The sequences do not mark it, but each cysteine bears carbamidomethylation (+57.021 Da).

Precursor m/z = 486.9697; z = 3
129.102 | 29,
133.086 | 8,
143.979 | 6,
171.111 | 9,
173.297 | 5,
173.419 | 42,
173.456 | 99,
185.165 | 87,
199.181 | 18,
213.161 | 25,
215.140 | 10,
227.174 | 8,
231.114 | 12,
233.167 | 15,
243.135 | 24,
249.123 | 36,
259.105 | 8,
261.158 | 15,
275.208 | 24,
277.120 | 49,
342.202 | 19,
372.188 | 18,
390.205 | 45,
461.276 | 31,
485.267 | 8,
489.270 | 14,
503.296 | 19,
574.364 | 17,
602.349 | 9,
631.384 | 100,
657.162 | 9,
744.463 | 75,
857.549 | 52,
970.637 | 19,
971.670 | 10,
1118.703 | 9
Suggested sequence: VIEFIIIGLGEKK
Match probability: 0.99
Modifications: none | Elemental formula: C70H119N15O18 | Error: +1.0 ppm | Intensity explained: 68% | Bond coverage: 9 of 12 | Source protein: Probable cytosol aminopeptidase (pepA, Q8RHT8) | Position in protein: 66-78 | Order taken from the database: V1-I2, G10-E11
Peaks accounted for: y2 at 275.208, y4 at 461.276, y5 at 574.364, y6 at 631.384, y7 at 744.463, y8 at 857.549, y9 at 970.637, b2 at 213.161, b3 at 342.202, b4 at 489.270, b5 at 602.349, y1-H2O at 129.102, a2 at 185.165, int IE-CO at 215.140, int IE at 243.135, int EF-CO at 249.123, int EF at 277.120, int IEF at 390.205

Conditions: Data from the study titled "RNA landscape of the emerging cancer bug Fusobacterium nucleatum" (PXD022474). The sample originates from Fusobacterium nucleatum subsp. nucleatum ATCC 23726. Sample details: strain: ATCC 23726. Protease: trypsin. Setup: Orbitrap Fusion, HCD.